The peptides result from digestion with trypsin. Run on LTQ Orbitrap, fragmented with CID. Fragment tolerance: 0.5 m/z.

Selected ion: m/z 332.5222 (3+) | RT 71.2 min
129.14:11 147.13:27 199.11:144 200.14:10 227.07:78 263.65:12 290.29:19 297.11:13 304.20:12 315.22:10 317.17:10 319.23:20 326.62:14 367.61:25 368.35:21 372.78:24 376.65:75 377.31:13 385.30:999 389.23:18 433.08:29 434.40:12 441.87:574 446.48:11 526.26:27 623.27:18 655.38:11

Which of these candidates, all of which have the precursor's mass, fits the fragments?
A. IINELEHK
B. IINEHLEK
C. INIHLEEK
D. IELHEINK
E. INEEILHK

B

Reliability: 99%
Assigned peaks:
- 147.13: y1
- 526.26: y4
- 655.38: y5
- 385.30: y6^2
- 441.87: y7^2
- 319.23: y5-H2O^2
- 199.11: a2